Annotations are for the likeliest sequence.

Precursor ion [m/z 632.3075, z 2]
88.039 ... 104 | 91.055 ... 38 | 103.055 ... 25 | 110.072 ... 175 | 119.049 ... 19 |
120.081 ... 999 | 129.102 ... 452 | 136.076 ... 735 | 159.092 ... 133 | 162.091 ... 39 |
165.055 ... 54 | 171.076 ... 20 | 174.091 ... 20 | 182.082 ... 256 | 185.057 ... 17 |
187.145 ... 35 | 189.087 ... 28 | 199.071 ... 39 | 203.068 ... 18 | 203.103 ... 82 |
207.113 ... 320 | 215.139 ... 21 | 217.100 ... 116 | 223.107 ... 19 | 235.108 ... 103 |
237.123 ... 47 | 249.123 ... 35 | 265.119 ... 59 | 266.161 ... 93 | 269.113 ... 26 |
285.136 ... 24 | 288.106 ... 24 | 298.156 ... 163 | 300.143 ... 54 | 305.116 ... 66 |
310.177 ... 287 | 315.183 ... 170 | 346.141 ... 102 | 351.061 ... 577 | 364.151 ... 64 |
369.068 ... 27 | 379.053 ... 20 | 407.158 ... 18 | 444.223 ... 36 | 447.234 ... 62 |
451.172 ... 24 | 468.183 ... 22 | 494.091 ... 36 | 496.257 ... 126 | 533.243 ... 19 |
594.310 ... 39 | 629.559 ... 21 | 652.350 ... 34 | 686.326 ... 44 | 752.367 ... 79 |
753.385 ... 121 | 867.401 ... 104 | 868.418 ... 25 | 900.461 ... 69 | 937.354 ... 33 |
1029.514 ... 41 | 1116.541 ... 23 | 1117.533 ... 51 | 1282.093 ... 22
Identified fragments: 120.081: imm. F, 136.076: imm. Y, 207.113: a2, 310.177: y2, 182.082: y1, 315.183: internal-WK, 159.092: imm. W, 496.257: y3, 217.100: b2-H2O, 235.108: b2, 346.141: b3-H2O, 900.461: y7, 364.151: b3, 1029.514: y8, 444.223: internal-TGVW, 249.123: internal-FT, 652.350: y5, 1116.541: y9
Plausible peptides:
1. FSEFTGVWKY - 99%
Mods: none | Chemical formula: C63H82N12O16 | Calculated mass: 1262.5972 Da | Precursor mass error: +2.6 ppm | Bond coverage: 7 of 9 | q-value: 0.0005 | Protein: Programmed cell death protein 6 (PDCD6, O75340) | Position in protein: 82-91 | Protein's organism: Homo sapiens | Observed mass: 1262.600 Da

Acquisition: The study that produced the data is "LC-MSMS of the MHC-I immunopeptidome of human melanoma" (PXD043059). The sample derives from Homo sapiens. Recorded for this sample: extract: MHC class I immunoprecipitated peptides. Proteolytic digestion was not part of the sample preparation. Instrument | orbitrap.